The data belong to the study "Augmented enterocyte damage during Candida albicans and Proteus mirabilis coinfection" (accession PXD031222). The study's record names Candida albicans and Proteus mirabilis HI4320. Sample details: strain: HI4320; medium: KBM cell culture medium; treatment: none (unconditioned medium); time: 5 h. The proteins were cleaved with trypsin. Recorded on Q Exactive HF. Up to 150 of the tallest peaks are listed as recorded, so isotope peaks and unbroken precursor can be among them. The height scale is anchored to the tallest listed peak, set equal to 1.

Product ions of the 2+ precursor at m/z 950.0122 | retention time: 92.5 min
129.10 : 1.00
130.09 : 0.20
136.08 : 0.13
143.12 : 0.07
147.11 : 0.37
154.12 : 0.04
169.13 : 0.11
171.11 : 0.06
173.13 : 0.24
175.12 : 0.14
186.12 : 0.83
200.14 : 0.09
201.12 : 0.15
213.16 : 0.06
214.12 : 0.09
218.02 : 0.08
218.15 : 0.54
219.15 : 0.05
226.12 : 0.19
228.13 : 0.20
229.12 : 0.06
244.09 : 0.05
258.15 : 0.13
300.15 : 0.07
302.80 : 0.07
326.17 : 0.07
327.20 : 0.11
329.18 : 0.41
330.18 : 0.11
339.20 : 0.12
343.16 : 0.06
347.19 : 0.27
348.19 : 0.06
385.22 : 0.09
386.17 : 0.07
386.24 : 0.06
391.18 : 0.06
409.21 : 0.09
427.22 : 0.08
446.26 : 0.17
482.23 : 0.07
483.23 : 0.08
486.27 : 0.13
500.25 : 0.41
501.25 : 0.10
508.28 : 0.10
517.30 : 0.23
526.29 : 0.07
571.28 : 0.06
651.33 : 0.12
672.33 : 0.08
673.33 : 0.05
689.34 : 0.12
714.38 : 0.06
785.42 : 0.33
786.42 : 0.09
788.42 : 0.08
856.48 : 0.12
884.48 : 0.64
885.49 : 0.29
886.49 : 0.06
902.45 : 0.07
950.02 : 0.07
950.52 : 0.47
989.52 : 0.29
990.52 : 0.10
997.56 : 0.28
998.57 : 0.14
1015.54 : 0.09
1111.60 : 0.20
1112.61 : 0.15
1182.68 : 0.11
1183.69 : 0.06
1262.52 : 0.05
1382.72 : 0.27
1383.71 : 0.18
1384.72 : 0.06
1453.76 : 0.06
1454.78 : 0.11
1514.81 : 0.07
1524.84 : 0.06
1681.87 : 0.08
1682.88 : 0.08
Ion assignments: y1-H2O (129.10), y1-NH3 (130.09), int AV-CO (143.12), y1 (147.11), int AV (171.11), int NV-CO (186.12), y2-H2O (200.14), y2-NH3 (201.12), int LV (213.16), int NV (214.12), y2 (218.15), y2+i (219.15), int LN (228.13), int VE (229.12), int GDA (244.09), int AVE (300.15), int VLN (327.20), y3-H2O (329.18), y3-H2O+i (330.18), int VGDA (343.16), y3 (347.19), b3 (385.22), int NVGD (386.17), y4 (446.26), b4-NH3 (483.23), b4 (500.25), b4+i (501.25), y10^2 (508.28), y5 (517.30), b5 (571.28), b6 (672.33), b6+i (673.33), y7 (689.34), b7 (785.42), b7+i (786.42), y8 (788.42), a8 (856.48), b8 (884.48), b8+i (885.49), b8+2i (886.49), y9 (902.45), b9 (997.56), b9+i (998.57), y10 (1015.54), b10 (1111.60), b10+i (1112.61), b13 (1382.72), b13+i (1383.71), b13+2i (1384.72), b14 (1453.76), y15 (1514.81), b16 (1681.87), b16+i (1682.88)
Leading candidate: RVEDATLVLNVGDAVEAK, 0.99
Modifications: none; Elemental formula: C81H139N23O29; Bond coverage: 14 of 17; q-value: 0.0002; Source protein: 30S ribosomal protein S1 (rpsA, B4ET27); Residues: 487-504; Observed mass: 1898.010 Da; Peptide ends: one end was not made by the enzyme; Order taken from the database: R1-E3, G12-D13